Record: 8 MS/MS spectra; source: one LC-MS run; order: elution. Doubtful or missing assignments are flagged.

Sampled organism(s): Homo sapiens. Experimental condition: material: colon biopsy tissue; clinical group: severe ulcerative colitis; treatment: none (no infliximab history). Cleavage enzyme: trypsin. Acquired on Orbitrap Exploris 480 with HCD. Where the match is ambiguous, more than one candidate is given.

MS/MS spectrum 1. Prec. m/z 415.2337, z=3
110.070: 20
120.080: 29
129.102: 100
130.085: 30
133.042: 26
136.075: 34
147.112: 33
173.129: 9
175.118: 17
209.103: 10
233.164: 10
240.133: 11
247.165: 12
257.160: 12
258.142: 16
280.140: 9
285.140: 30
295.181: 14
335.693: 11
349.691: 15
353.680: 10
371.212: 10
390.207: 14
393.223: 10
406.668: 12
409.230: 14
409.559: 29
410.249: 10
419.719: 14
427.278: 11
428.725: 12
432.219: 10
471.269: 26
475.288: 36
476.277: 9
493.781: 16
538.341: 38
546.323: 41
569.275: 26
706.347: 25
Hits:
1. KC(cam)LRNPSIQK (highly likely)
Modified residues: carbamidomethylation on C2 | Calculated mass: 1242.6867 Da | Source protein: Spondin-1 (SPON1, Q9HCB6)
Matched peaks:
- y(1)-H2O, 129.102
- y(1)-NH3, 130.085
- imm(C(cam)), 133.042
- y(1), 147.112
- y(2)-H2O, 257.160
- y(2)-NH3, 258.142
- precursor-H2O 3+, 409.230
- precursor-NH3 3+, 409.559
- b(7)-H2O 2+, 419.719
- b(7) 2+, 428.725
- y(4), 475.288

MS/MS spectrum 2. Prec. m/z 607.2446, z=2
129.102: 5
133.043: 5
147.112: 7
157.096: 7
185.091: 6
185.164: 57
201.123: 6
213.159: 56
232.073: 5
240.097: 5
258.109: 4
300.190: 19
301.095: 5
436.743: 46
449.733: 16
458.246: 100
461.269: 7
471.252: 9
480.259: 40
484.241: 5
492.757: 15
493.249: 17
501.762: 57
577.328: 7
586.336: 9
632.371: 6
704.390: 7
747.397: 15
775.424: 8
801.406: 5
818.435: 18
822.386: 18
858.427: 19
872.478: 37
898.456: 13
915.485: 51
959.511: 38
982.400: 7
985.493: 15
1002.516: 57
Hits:
1. AC(cam)C(cam)PGYWGSR (about even)
Matched peaks:
- imm(C(cam)), 133.043
- b(2), 232.073
- y(7), 822.386

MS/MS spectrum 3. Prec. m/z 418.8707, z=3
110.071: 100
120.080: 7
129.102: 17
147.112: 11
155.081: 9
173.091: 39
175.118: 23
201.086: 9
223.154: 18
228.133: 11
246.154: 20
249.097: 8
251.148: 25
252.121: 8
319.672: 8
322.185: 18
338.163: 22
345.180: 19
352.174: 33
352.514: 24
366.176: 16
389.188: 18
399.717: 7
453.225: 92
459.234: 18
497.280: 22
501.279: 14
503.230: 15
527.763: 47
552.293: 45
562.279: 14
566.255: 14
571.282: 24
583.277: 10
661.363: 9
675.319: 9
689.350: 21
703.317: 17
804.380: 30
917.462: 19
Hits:
1. AEHLDHVMFR (almost certain)
Modified residues: none | Calculated mass: 1253.5975 Da | Source protein: Phosphoacetylglucosamine mutase (PGM3, O95394)
Matched peaks:
- imm(H), 110.071
- imm(F), 120.080
- a(2), 173.091
- y(1), 175.118
- b(2), 201.086
- int(HL-CO), 223.154
- int(HL), 251.148
- y(2), 322.185
- y(5) 2+, 345.180
- int(HLD), 366.176
- y(3), 453.225
- y(7) 2+, 459.234
- int(HLDH), 503.230
- y(8) 2+, 527.763
- y(4), 552.293
- b(5), 566.255
- y(9)-H2O 2+, 583.277
- a(6), 675.319
- y(5), 689.350
- b(6), 703.317
- y(6), 804.380
- y(7), 917.462

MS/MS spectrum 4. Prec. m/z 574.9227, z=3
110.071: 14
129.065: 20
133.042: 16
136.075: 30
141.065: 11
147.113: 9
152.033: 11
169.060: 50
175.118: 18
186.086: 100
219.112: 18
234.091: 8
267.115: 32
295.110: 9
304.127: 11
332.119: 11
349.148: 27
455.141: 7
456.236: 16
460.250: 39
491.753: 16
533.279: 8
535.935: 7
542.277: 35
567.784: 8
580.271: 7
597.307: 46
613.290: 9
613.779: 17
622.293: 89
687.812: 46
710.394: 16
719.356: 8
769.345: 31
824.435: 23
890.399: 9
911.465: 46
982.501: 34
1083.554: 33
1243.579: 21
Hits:
1. GQYMC(cam)TASNLHGLDR (almost certain)
Modified residues: carbamidomethylation on C5 | Calculated mass: 1721.7614 Da | Source protein: Matrix-remodeling-associated protein 5 (MXRA5, Q9NR99)
Matched peaks:
- imm(H), 110.071
- imm(C(cam)), 133.042
- imm(Y), 136.075
- b(2)-NH3, 169.060
- y(1), 175.118
- b(2), 186.086
- int(YM-CO), 267.115
- int(YM), 295.110
- b(3)-NH3, 332.119
- b(3), 349.148
- int(YMC(cam)), 455.141
- y(8) 2+, 456.236
- y(4), 460.250
- y(9) 2+, 491.753
- y(10) 2+, 542.277
- y(5), 597.307
- y(11)-H2O 2+, 613.290
- y(11)-NH3 2+, 613.779
- y(11) 2+, 622.293
- y(12) 2+, 687.812
- y(6), 710.394
- y(13) 2+, 769.345
- y(7), 824.435
- y(8), 911.465
- y(9), 982.501
- y(10), 1083.554
- y(11), 1243.579

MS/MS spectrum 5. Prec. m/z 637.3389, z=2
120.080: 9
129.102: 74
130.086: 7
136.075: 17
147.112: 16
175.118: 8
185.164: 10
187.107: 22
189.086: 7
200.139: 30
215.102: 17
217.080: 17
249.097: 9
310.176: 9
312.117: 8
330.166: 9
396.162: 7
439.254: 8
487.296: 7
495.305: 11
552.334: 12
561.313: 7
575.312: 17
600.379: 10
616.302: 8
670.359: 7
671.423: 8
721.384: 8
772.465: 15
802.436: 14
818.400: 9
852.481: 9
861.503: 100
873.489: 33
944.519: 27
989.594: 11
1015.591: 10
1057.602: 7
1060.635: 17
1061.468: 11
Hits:
1. SELAANLGLTER (almost certain)
Modified residues: none | Calculated mass: 1272.6674 Da | Source protein: Homeobox protein CDX-1 (CDX1, P47902)
Matched peaks:
- y(1), 175.118
- a(2), 189.086
- b(2), 217.080
- b(3), 330.166
- y(5), 575.312
- y(7), 802.436
- y(8), 873.489
- y(9), 944.519
- y(10), 1057.602
Probable co-eluting peptide: DVAKPVIELYK [z=2] - y(1) 147.112, b(2) 215.102, y(2) 310.176, b(8) 852.481, y(7) 861.503, y(8) 989.594, y(9) 1060.635

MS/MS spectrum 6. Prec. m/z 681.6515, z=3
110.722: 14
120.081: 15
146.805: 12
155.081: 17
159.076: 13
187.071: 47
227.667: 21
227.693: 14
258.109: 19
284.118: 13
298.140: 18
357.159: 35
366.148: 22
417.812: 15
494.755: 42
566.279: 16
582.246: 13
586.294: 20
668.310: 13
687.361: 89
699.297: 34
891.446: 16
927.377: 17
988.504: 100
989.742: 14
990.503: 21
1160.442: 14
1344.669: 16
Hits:
1. DAASGPEAPMQPGFPENLSK (highly likely)
Modified residues: none | Calculated mass: 2041.9415 Da | Source protein: 2-aminoethanethiol dioxygenase (ADO, Q96SZ5)
Matched peaks:
- imm(F), 120.081
- int(GP), 155.081
- a(2), 159.076
- b(2), 187.071
- b(3), 258.109
- int(PEA), 298.140
- int(PMQ), 357.159
- y(9) 2+, 494.755
- y(6), 687.361
- b(8), 699.297
- y(8), 891.446
- b(10), 927.377
- y(9), 988.504
- y(12), 1344.669

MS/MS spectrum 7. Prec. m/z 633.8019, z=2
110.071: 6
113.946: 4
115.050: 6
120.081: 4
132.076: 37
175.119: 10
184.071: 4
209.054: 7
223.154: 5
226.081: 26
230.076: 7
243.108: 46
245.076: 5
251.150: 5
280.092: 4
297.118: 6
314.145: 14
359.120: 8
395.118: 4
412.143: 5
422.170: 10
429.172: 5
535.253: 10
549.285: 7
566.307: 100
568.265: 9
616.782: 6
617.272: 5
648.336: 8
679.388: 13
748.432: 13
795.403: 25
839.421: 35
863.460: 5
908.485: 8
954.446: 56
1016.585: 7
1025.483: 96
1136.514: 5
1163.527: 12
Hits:
1. GGDEIFLLC(cam)DK (highly likely)
Modified residues: carbamidomethylation on C9 | Calculated mass: 1265.5962 Da
Matched peaks:
- b(2), 115.050
- imm(F), 120.081
- b(3), 230.076
- b(4), 359.120
- y(3), 422.170
- y(4), 535.253
- y(9)-NH3 2+, 568.265
- y(5), 648.336
- y(6), 795.403
- y(7), 908.485
Probable co-eluting peptide: NQADC(cam)IPFFR [z=2] - y(1) 175.119, b(2) 243.108, b(3) 314.145, b(4) 429.172, y(4) 566.307, y(5) 679.388, y(6) 839.421, y(7) 954.446, y(8) 1025.483

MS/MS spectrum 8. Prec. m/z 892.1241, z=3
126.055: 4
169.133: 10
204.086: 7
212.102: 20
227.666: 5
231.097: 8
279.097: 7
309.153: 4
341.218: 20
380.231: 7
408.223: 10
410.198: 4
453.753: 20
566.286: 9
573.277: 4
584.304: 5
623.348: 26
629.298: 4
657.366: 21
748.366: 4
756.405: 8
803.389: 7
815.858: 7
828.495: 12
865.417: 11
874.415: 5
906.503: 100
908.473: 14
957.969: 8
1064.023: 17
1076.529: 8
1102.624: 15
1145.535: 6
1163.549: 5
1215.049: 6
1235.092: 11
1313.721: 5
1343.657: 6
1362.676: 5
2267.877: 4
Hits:
1. YDIPATAATATSPTPNPVPSVPANPPK (highly likely)
Modified residues: none | Calculated mass: 2673.3650 Da | Source protein: Host cell factor 1 (HCFC1, P51610)
Matched peaks:
- int(PN), 212.102
- b(2), 279.097
- int(PNP), 309.153
- y(3), 341.218
- int(PNPV), 408.223
- y(9) 2+, 453.753
- y(6), 623.348
- y(13) 2+, 657.366
- y(15) 2+, 756.405
- b(8), 803.389
- y(9), 906.503
- b(11), 1076.529
- y(11), 1102.624
- b(12)-H2O, 1145.535
- b(12), 1163.549
- y(13), 1313.721
- b(14)-H2O, 1343.657